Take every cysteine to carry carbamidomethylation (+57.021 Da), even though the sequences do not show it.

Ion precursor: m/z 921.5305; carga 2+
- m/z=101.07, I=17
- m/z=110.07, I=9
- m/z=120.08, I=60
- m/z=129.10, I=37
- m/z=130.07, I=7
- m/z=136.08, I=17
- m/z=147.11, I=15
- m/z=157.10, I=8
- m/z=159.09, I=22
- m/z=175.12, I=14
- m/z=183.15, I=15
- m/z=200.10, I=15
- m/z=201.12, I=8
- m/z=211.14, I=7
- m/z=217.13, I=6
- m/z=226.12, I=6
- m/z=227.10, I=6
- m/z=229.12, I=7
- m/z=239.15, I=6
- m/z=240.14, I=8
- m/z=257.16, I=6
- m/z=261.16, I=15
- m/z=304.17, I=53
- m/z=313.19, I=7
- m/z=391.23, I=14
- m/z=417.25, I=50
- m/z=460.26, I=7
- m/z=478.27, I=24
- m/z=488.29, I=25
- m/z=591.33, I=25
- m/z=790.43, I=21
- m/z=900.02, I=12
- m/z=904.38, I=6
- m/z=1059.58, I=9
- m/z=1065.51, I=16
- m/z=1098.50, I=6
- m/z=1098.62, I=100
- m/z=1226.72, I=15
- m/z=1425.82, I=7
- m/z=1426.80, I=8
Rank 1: [Carbamyl]-IFLAQKPAPLLESPFK
Est. probability: 99%
Other candidates: nothing close
Modified residues: carbamylation on the N-terminus | Molecular formula: C89H140N20O22 | Calculated mass: 1841.0451 Da | Intensity explained: 69% | Bond coverage: 9 of 15 | From protein: AP-3 complex subunit beta-1 (AP3B1, O00203) | Residues: 597-612 | Neutral mass: 1841.046 Da | Order not fixed by the main ion series: P7-E12, P14-F15
Ions assigned: Imm-Q = 101.07; Imm-F = 120.08; a1 = 129.10; y1 = 147.11; b1 = 157.10; int PL-CO = 183.15; int AQ = 200.10; int PL = 211.14; int QK = 257.16; int FL = 261.16; b2 = 304.17; int LAQ = 313.19; y3 = 391.23; b3 = 417.25; y4-H2O = 460.26; y4 = 478.27; b4 = 488.29; y10 = 1098.62; y11 = 1226.72; y13 = 1425.82

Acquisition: Species sampled: Homo sapiens. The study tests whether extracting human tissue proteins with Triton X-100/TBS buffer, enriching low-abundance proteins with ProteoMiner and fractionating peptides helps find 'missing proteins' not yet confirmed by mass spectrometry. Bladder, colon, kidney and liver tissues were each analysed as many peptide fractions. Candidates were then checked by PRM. The sample: material: kidney tissue; method: LC-MS/MS, Q Exactive HF. Cleavage enzyme: trypsin. Note that fragmentation was by HCD.